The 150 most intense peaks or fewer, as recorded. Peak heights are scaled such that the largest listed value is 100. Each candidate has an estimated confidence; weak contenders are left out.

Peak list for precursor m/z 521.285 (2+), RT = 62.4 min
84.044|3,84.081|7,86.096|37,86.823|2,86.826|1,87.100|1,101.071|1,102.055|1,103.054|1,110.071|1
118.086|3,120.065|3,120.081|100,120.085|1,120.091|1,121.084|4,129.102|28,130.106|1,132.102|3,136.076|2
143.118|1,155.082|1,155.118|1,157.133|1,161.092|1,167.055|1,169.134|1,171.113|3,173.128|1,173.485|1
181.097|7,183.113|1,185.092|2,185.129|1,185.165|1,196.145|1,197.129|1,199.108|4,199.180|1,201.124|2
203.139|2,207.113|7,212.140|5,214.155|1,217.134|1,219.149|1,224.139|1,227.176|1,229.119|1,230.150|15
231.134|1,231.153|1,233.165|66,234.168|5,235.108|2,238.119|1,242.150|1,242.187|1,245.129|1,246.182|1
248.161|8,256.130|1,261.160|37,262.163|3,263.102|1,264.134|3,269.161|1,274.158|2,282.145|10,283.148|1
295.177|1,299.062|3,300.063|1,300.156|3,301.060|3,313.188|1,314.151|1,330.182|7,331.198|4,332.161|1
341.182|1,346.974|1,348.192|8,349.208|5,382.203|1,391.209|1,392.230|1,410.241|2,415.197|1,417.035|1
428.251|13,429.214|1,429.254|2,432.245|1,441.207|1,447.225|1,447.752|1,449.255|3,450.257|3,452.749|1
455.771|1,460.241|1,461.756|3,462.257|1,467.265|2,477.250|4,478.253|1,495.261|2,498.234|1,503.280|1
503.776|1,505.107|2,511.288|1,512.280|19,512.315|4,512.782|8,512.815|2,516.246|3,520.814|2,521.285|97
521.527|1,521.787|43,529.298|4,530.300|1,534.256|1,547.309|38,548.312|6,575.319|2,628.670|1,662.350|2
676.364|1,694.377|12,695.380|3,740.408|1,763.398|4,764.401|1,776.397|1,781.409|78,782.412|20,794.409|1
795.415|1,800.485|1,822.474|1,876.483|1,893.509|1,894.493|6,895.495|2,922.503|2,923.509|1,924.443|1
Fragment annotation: 120.07 y1 +T, 248.16 y2 +K, 349.21 y3 +T, 450.26 y4 +T, 547.31 y5 +P, 274.16 y5²⁺, 694.38 y6 +F, 781.41 y7 +S, 391.21 y7²⁺, 894.49 y8 +L, 447.75 y8²⁺, 261.16 b2 +FL, 348.19 b3 +S, 495.26 b4 +F, 794.41 b7 +PTT, 922.50 b8 +K, 461.76 b8²⁺, 102.06 y1-H2O, 230.15 y2-H2O, 231.13 y2-NH3, 331.20 y3-H2O, 432.25 y4-H2O, 529.30 y5-H2O, 676.36 y6-H2O, 763.40 y7-H2O, 382.20 y7-H2O²⁺, 876.48 y8-H2O, 330.18 b3-H2O, 477.25 b4-H2O, 776.40 b7-H2O, 452.75 b8-H2O²⁺, 233.17 a2, 467.27 a4, 512.28 precursor-H2O²⁺, 521.29 precursor²⁺, 171.11 internal PT-CO, 173.13 internal LS-CO, 181.10 internal PT-H2O, 183.11 internal LS-H2O, 199.11 internal PT, 201.12 internal LS, 207.11 internal SF-CO, 217.13 internal FP-CO, 235.11 internal SF, 245.13 internal FP, 282.15 internal PTT-H2O, 300.16 internal PTT, 314.15 internal SFP-H2O, 332.16 internal SFP, 428.25 internal PTTK, 447.23 internal FPTT, 84.08 K-NH3 immonium, 86.10 L/I immonium, 120.08 F immonium, 87.10 L/I immonium iso1, 121.08 F immonium iso1, 231.15 y2-H2O iso1, 234.17 a2 iso1, 262.16 b2 iso1, 283.15 internal PTT-H2O iso1, 429.25 internal PTTK iso1, 462.26 b8²⁺ iso1, 478.25 b4-H2O iso1, 512.78 precursor-H2O²⁺ iso1, 521.79 precursor²⁺ iso1, 530.30 y5-H2O iso1, 548.31 y5 iso1, 695.38 y6 iso1, 764.40 y7-H2O iso1, 782.41 y7 iso1, 795.42 b7 iso1, 895.50 y8 iso1, 923.51 b8 iso1
Candidates, best first: {"FLSFPTTKT": "very high, 99%"}
Modifications: none | Formula: C50H76N10O14 | Monoisotopic mass: 1040.5542 Da | Bonds covered: 8 of 8 | Order taken from the database: none

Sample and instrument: Taxon: Homo sapiens. Conditions of this sample: run type: fraction series; strain: SK-N-MC expressing HLA-A*02:01; material: cells; health: Ewing sarcoma; treatment: interferon gamma; dose: 100 IU/mL; time: 24 h; extract: HLA class I peptides (bb7.2 immunoprecipitation); fraction: 1. The peptides were measured without protease digestion. Instrument = Orbitrap Fusion; fragmentation = HCD.